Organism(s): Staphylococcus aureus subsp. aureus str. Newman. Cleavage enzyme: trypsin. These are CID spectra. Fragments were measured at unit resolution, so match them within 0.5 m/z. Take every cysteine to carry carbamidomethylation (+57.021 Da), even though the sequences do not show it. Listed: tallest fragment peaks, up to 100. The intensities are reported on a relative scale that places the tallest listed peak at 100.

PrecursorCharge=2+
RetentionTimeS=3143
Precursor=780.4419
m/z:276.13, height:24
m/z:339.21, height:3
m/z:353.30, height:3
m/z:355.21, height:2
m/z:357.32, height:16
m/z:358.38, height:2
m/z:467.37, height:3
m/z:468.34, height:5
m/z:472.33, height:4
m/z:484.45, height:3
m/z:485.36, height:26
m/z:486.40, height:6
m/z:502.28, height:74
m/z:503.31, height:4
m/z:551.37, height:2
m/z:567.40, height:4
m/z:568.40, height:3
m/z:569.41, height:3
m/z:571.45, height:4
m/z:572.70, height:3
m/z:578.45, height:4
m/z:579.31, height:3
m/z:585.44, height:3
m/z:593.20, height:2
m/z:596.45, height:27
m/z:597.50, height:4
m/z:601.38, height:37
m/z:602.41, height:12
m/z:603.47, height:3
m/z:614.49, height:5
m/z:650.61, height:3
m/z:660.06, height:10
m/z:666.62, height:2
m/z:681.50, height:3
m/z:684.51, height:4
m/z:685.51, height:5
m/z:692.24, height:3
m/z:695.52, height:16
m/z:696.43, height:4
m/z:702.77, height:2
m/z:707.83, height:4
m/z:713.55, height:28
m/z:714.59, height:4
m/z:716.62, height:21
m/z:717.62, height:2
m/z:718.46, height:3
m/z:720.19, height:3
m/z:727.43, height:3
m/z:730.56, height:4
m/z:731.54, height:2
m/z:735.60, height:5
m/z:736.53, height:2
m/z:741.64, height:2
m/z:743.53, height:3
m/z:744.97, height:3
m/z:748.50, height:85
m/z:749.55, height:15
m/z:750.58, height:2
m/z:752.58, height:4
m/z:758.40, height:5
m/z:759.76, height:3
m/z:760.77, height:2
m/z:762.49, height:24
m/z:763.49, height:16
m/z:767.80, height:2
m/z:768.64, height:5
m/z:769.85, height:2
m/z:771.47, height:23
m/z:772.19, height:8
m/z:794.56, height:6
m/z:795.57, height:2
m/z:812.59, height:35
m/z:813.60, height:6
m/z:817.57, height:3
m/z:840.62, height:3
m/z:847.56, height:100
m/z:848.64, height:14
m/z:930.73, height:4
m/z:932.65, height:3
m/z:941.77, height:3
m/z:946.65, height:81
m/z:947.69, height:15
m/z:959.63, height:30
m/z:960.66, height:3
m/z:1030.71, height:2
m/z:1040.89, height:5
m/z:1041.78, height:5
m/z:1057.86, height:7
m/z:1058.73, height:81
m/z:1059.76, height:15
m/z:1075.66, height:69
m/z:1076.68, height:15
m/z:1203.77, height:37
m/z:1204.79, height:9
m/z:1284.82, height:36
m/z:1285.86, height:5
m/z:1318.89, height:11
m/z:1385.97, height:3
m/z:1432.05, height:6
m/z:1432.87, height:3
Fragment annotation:
| m/z | ion |
|---|---|
| 276.13 | y2+ |
| 502.28 | y4+ |
| 601.38 | y5+ |
| 748.50 | y6+ |
| 847.56 | y7+ |
| 946.65 | y8+ |
| 1075.66 | y9+ |
| 1203.77 | y10+ |
| 1318.89 | y11+ |
| 660.06 | y11++ |
| 716.62 | y12++ |
| 357.32 | b3+ |
| 485.36 | b4+ |
| 614.49 | b5+ |
| 713.55 | b6+ |
| 812.59 | b7+ |
| 959.63 | b8+ |
| 1058.73 | b9+ |
| 1284.82 | b11+ |
| 1385.97 | b12+ |
| 730.56 | y6-H2O+ |
| 339.21 | b3-H2O+ |
| 467.37 | b4-H2O+ |
| 468.34 | b4-NH3+ |
| 596.45 | b5-H2O+ |
| 695.52 | b6-H2O+ |
| 794.56 | b7-H2O+ |
| 1041.78 | b9-NH3+ |
| 685.51 | a6+ |
| 1030.71 | a9+ |
| 771.47 | precursor-H2O++ |
| 358.38 | b3+ iso1 |
| 486.40 | b4+ iso1 |
| 503.31 | y4+ iso1 |
| 602.41 | y5+ iso1 |
| 714.59 | b6+ iso1 |
| 749.55 | y6+ iso1 |
| 813.60 | b7+ iso1 |
| 848.64 | y7+ iso1 |
| 947.69 | y8+ iso1 |
| 960.66 | b8+ iso1 |
| 1059.76 | b9+ iso1 |
| 1076.68 | y9+ iso1 |
| 1204.79 | y10+ iso1 |
| 1285.86 | b11+ iso1 |
Sequences that fit: {"KLDKEVVFVPETR": "high, 99%"}
Calculated mass: 1558.8719 Da; Explained intensity: 83%; From protein: Phosphoglycerate kinase (pgk, A6QF82); Taxon: Staphylococcus aureus; Observed mass: 1558.869 Da